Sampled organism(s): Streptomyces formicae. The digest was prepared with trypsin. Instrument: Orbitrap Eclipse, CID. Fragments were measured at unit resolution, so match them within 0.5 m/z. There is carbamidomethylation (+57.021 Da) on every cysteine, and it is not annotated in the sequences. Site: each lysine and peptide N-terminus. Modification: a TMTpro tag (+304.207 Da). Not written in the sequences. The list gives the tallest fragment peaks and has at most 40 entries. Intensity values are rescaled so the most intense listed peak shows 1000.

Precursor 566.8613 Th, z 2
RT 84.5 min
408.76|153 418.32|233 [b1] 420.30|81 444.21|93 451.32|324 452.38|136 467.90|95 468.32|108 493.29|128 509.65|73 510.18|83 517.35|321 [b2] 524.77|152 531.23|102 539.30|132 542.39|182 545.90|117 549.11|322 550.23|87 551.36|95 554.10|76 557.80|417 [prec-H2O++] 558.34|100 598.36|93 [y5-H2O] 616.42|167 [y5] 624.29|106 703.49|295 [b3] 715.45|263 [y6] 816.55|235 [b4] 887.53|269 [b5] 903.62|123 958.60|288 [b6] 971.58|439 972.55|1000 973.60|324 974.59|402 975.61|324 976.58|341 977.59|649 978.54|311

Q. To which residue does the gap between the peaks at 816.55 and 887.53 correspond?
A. The residue mass of alanine (A) is 71.04, which matches the gap of 70.98.

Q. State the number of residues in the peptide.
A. The peptide is 7 residues long.

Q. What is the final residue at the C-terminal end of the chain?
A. Arginine, symbol R.

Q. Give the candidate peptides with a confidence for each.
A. LVWLAAR
Probability: 0.99
Runners-up: n/a

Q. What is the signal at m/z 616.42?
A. The peak at m/z 616.42 is assigned to y5, which represents the last 5 residues (WLAAR), charge 1+.

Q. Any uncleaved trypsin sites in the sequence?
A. No, none.